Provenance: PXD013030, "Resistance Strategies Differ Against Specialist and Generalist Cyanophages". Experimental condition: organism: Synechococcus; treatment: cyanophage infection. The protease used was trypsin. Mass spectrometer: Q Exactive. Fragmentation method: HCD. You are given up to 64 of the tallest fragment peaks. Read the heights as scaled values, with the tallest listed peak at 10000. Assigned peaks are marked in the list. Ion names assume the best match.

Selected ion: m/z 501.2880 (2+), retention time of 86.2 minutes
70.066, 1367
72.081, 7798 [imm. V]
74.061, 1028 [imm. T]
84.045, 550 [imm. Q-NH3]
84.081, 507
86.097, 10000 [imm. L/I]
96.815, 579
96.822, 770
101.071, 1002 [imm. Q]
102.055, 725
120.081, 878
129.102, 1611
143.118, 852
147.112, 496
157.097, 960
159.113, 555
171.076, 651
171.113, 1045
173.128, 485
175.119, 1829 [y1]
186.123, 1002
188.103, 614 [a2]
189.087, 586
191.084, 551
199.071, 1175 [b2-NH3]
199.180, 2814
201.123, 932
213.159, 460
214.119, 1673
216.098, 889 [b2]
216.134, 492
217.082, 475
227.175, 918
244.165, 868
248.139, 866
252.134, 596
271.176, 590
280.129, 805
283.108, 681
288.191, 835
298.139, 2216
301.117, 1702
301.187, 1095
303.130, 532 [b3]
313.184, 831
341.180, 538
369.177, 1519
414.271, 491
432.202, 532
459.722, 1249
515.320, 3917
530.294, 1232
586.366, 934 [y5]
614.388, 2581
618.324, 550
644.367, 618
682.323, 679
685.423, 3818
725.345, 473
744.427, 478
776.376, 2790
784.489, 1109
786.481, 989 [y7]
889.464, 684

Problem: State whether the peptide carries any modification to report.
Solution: No, there is none to report.

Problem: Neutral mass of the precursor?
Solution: The neutral mass is 1000.561 Da, from (m/z − 1.00728) × 2.

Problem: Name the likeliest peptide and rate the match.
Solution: NTSLALVQR
Confidence: high
Alternative assignments: none

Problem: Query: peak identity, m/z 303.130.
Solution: m/z 303.130 is identified as b3, representing the first 3 residues (NTS), charge 1+.

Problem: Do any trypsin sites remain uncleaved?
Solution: Missed cleavages: none.

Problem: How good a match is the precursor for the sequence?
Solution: m/z calculated: 501.2905. Resulting error: -5.1 ppm.